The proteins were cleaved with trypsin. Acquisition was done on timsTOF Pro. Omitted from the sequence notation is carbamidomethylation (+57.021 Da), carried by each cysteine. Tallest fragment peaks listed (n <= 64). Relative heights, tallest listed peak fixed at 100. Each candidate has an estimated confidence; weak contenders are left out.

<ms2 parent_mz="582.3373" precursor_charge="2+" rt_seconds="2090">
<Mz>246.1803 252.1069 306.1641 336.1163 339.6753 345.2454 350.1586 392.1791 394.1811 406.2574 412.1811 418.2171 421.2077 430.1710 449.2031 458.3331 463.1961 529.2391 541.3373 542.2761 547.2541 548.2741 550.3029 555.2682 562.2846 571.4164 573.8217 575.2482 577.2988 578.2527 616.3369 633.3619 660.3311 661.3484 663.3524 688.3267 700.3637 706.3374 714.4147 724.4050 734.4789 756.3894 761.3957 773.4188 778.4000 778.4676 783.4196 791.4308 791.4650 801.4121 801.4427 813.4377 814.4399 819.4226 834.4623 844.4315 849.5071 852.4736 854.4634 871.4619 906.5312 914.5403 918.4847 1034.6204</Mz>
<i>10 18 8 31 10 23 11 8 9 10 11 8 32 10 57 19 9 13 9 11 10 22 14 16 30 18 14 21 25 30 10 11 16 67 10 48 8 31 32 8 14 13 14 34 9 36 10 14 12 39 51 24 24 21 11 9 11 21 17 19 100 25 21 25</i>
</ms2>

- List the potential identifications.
  EKGDYILVVK [99%]

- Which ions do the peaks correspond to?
  * 246.1803 = y2
* 336.1163 = GDY internal
* 345.2454 = y3
* 392.1791 = DYI internal
* 412.1811 = b4-H2O
* 449.2031 = GDYI internal
* 458.3331 = y4
* 571.4164 = y5
* 573.8217 = prec-NH3++
* 575.2482 = b5-H2O
* 688.3267 = b6-H2O
* 706.3374 = b6
* 734.4789 = y6
* 791.4308 = a7
* 801.4121 = b7-H2O
* 819.4226 = b7
* 849.5071 = y7
* 906.5312 = y8
* 918.4847 = b8
* 1034.6204 = y9

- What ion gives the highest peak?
  m/z 906.5312 is due to y8, that is, the last 8 residues (GDYILVVK), charge 1+.

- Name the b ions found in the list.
  b6, b7 and b8.